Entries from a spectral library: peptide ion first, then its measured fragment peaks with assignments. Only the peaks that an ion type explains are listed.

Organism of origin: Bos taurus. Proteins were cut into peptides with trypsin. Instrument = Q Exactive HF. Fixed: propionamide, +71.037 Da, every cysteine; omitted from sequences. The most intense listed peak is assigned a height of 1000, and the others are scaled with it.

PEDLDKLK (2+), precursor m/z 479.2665
* 70.066 / 1000 imm. P
* 84.045 / 29 imm. E-18
* 84.081 / 152 imm. K-17
* 86.097 / 241 imm. L/I
* 101.108 / 13 imm. K
* 102.055 / 37 imm. E
* 129.102 / 423 y1-18
* 130.086 / 106 y1-17
* 147.113 / 244 y1
* 199.108 / 349 a2
* 227.102 / 229 b2
* 242.187 / 36 y2-18
* 244.129 / 50 int DK
* 260.196 / 88 y2
* 342.129 / 141 b3
* 344.143 / 13 int DLD
* 357.213 / 25 y6-18(2+)
* 370.280 / 17 y3-18
* 388.292 / 100 y3
* 397.207 / 25 b7-18(2+)
* 406.212 / 25 b7(2+)
* 421.732 / 18 y7-18(2+)
* 427.217 / 22 a4
* 455.216 / 34 b4
* 470.257 / 93 p-18(2+)
* 472.240 / 23 int DLDK
* 503.319 / 41 y4
* 570.239 / 95 b5
* 616.404 / 53 y5
* 698.338 / 49 b6
* 713.415 / 21 y6-18
* 731.429 / 248 y6
* 793.403 / 32 b7-18
* 811.419 / 39 b7
* 842.455 / 36 y7-18
* 860.473 / 156 y7
Confidence: firm, 99%

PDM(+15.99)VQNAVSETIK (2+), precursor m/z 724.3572
* 130.086 / 299 y1-17
* 147.113 / 326 y1
* 213.087 / 457 b2
* 318.131 / 277 int SET
* 360.122 / 1000 b3
* 577.317 / 766 y5
* 676.396 / 310 y6
* 692.354 / 722 p-64(2+)
* 861.454 / 762 y8
* 972.507 / 367 y9-17
* 989.520 / 595 y9
Confidence: firm, 99%

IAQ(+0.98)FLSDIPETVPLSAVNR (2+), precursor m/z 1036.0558
* 171.113 / 15 int AV
* 175.119 / 46 y1
* 185.128 / 70 b2
* 201.087 / 28 int AQ(+0.98)
* 201.123 / 21 int LS
* 233.164 / 24 int FL-28
* 261.159 / 36 int FL
* 277.118 / 28 int Q(+0.98)F
* 289.160 / 24 y2
* 314.171 / 79 b3
* 348.154 / 59 int AQ(+0.98)F
* 388.230 / 15 y3
* 390.202 / 17 int Q(+0.98)FL
* 433.244 / 44 a4
* 459.270 / 19 y4
* 461.239 / 134 b4
* 463.218 / 38 int FLSD
* 574.326 / 52 b5
* 643.348 / 21 b6-18
* 756.438 / 278 y7
* 758.360 / 59 b7-18
* 776.382 / 141 b7
* 855.495 / 44 y8
* 871.448 / 20 b8-18
* 889.464 / 49 b8
* 956.538 / 47 y9
* 1085.593 / 17 y10
* 1164.629 / 17 y11-18
* 1165.616 / 33 y11-17
* 1182.647 / 1000 y11
* 1295.733 / 86 y12
* 1410.747 / 69 y13
* 1497.793 / 111 y14
* 1498.784 / 120 y14 M+1
Confidence: firm, 99%